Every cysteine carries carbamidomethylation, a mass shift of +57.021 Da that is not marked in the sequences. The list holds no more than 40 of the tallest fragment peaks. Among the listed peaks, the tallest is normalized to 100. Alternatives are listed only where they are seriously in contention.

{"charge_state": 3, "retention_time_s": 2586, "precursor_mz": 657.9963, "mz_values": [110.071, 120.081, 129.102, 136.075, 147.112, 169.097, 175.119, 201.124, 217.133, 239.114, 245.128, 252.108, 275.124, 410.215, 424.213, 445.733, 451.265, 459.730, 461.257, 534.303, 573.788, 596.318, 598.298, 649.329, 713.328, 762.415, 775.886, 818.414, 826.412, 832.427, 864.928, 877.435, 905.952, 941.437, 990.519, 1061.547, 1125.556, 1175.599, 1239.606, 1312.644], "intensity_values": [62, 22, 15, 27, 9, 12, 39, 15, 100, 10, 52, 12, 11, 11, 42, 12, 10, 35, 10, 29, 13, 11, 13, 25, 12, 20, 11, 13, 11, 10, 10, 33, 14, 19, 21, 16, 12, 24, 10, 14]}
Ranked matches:
  PFITHHNALDIDM[Oxidation]YLR, toss-up
  PFITHHNALDLDM[Oxidation]YLR, toss-up
Identified fragments, assuming the first: a2 (217.13), immonium H (110.07), b2 (245.13), b7++ (424.21), y1 (175.12), b8++ (459.73), y7-CH4SO (877.44), y4-CH4SO (534.30), immonium Y (136.08), y5-CH4SO (649.33), y10-CH4SO (1175.60), immonium F (120.08), y8-CH4SO (990.52), y6-CH4SO (762.42), y7 (941.44), y4 (598.30), b10++ (573.79), y9 (1125.56), y5 (713.33), int HN (252.11), b5 (596.32), y6 (826.41), int HH (275.12), int TH (239.11), y3 (451.27), y10 (1239.61)

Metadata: The proteins had been digested by trypsin. The instrument was Q Exactive, and the fragmentation method was HCD.